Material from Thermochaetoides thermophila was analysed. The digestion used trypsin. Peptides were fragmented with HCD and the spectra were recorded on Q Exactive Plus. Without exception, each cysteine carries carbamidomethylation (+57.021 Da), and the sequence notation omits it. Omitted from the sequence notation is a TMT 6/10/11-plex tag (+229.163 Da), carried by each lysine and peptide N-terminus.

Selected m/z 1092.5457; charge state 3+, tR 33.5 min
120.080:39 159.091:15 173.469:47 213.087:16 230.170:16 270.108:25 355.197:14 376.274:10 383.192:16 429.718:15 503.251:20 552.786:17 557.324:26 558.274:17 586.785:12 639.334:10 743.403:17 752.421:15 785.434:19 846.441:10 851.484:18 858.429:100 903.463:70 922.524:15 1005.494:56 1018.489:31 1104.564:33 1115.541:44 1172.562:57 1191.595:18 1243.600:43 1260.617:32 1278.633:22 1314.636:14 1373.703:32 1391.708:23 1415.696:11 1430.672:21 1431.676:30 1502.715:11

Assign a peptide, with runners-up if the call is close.
AANAWDFVSSLPDGLSTAAGPN[+0.9840]GTQLSGGQR
Assignment confidence: 0.99

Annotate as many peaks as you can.
846.441 (y(8)), 903.463 (y(9)), 1018.489 (y(10)), 1115.541 (y(11)), 558.274 (y(11)^2), 1172.562 (y(12)), 586.785 (y(12)^2), 1243.600 (y(13)), 1314.636 (y(14)), 1415.696 (y(15)), 1502.715 (y(16)), 557.324 (b(4)), 743.403 (b(5)), 858.429 (b(6)), 1005.494 (b(7)), 1104.564 (b(8)), 1191.595 (b(9)), 1278.633 (b(10)), 1391.708 (b(11)), 1260.617 (b(10)-18), 1373.703 (b(11)-18), 213.087 (int. PD), 270.108 (int. PDG), 383.192 (int. LPDG), 120.080 (F immonium), 159.091 (W immonium), 230.170 (whole tag)

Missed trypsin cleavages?
None.

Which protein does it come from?
Uncharacterized protein (CTHT_0072760, G0SG01, Chaetomium thermophilum), residues 1141 to 1171.